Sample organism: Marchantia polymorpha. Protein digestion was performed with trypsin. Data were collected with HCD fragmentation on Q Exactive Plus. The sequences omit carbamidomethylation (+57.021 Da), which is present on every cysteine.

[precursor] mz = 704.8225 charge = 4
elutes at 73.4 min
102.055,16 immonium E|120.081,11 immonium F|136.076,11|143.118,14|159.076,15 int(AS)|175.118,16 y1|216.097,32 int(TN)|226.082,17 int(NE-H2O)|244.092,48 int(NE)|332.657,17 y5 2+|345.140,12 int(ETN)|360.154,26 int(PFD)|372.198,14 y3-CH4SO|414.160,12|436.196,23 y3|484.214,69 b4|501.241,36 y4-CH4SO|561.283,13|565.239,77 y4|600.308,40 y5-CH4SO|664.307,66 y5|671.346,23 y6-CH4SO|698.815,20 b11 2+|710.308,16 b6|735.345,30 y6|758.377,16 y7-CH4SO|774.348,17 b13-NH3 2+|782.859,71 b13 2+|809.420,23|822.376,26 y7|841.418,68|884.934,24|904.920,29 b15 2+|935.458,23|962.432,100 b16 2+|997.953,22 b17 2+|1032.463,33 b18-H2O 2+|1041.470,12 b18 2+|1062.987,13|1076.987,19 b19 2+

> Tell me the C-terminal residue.
Arginine, written R.

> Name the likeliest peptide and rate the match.
DRPDPETNEWRPAPFDASAVENM(ox)R
Match probability: 0.99
Other contenders: none found

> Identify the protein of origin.
glycerol-3-phosphate 1-O-acyltransferase (AXG93_2402s1280, A0A176VTE1), residues 348 to 371 (not unique: other genes encoding it, 1).

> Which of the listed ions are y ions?
y1, y3, y4, y5, y6 and y7.

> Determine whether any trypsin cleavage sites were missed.
No missed sites.